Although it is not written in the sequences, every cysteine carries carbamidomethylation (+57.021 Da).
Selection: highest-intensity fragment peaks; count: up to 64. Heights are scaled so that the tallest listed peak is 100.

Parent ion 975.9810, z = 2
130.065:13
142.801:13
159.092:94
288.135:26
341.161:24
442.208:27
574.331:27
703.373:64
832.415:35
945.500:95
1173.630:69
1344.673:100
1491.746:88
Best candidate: ATWTFGDQVLEEGDRVK, probable, 90%
Precursor mass error: -0.4 ppm; Explained intensity: 86%; Bonds covered: 6 of 16; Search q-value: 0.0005; Protein: Titin (Ttn, A2ASS6); Position in protein: 15215-15231
Fragment ions: [(1344.673, "y12"), (945.500, "y8"), (159.092, "immonium W"), (1491.746, "y13"), (703.373, "y6"), (832.415, "y7"), (574.331, "y5"), (442.208, "b4-H2O"), (288.135, "internal TW"), (341.161, "b3-H2O")]

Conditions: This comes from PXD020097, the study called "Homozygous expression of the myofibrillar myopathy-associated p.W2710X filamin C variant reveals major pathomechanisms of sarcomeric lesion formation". The sample was sourced from Mus musculus. Sample conditions: material: soleus muscle fiber sarcoplasm, laser-microdissected; extract: tryptic digest. The protease used was trypsin. Acquisition instrument: Q Exactive.